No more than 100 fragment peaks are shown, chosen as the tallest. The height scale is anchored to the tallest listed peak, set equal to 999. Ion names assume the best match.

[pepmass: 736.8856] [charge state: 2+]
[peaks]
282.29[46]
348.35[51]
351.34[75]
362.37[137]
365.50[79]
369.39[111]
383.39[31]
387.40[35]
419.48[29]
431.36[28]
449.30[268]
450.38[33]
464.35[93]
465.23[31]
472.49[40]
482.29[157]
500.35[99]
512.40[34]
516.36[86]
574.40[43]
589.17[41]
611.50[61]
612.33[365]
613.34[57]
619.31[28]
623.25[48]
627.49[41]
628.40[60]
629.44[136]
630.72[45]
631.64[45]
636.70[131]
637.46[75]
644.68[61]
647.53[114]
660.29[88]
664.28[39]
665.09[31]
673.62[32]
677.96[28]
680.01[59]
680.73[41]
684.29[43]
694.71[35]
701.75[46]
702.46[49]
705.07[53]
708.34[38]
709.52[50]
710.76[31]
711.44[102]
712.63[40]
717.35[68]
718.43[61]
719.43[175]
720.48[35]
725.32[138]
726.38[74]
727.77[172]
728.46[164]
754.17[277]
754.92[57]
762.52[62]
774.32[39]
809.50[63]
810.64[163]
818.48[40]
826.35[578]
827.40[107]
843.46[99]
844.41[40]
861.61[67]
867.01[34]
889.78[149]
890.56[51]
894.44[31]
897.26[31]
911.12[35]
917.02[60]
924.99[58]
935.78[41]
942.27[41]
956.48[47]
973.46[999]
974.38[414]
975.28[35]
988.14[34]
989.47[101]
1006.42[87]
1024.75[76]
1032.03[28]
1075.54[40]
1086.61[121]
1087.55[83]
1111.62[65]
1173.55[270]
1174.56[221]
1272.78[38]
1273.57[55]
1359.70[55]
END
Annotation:
  362.37 y3+ +NTK
  449.30 y4+ +S
  612.33 y5+ +Y
  711.44 y6+ +V
  826.35 y7+ +D
  973.46 y8+ +F
  1086.61 y9+ +L
  1173.55 y10+ +S
  1272.78 y11+ +V
  1359.70 y12+ +S
  387.40 b4+
  500.35 b5+ +L
  647.53 b6+ +F
  762.52 b7+ +D
  861.61 b8+ +V
  1024.75 b9+ +Y
  1111.62 b10+ +S
  809.50 y7-NH3+
  956.48 y8-NH3+
  282.29 b3-H2O+
  369.39 b4-H2O+
  482.29 b5-H2O+
  629.44 b6-H2O+
  843.46 b8-H2O+
  727.77 precursor-H2O++
  450.38 y4+ iso1
  613.34 y5+ iso1
  712.63 y6+ iso1
  827.40 y7+ iso1
  844.41 b8-H2O+ iso1
  974.38 y8+ iso1
  1087.55 y9+ iso1
  1174.56 y10+ iso1
Likeliest peptide: LSVSLFDVYSNTK
Confidence: 0.99
PTMs: none | Calculated mass: 1471.7559 Da | Precursor mass error: +0.5 ppm | Intensity explained: 56% | Cleavages seen: 10 of 12 | Observed mass: 1471.757 Da | Order not shown by the fragments: N11-K13

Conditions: The study covers Bathymodiolus thermophilus and Bathymodiolus azoricus. Sample details: material: gill tissue. Enzyme: trypsin. Expect fragment mass errors of up to 0.5 m/z.